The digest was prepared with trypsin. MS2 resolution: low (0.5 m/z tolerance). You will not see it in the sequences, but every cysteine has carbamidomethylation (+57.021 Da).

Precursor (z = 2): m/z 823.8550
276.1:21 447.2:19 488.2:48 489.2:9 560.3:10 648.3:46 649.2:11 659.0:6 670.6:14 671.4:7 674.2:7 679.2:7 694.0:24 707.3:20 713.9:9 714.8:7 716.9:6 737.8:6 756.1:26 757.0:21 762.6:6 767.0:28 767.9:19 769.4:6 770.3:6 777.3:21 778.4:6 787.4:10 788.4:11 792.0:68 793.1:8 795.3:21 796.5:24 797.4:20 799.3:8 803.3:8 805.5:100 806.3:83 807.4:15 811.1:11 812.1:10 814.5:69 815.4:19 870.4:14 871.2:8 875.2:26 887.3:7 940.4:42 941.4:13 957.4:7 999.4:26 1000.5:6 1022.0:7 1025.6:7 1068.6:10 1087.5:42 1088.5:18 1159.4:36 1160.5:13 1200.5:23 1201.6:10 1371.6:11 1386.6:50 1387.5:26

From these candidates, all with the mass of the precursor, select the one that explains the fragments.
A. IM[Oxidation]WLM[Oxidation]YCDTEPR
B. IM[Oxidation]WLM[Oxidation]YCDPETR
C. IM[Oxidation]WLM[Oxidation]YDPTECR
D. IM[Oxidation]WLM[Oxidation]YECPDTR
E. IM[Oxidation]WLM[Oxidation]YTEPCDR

(D)

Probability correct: 99%
Annotated peaks: y2 at 276.1, b3 at 447.2, y4 at 488.2, y4 M+1 at 489.2, b4 at 560.3, y5 at 648.3, y5 M+1 at 649.2, a5 at 679.2, y10^2+ at 694.0, b5 at 707.3, y6 at 777.3, y6 M+1 at 778.4, p-18^2+ at 814.5, b6 at 870.4, y7 at 940.4, y7 M+1 at 941.4, b7 at 999.4, b7 M+1 at 1000.5, y8 at 1087.5, y8 M+1 at 1088.5, b8 at 1159.4, b8 M+1 at 1160.5, y9 at 1200.5, y9 M+1 at 1201.6, b10 at 1371.6, y10 at 1386.6, y10 M+1 at 1387.5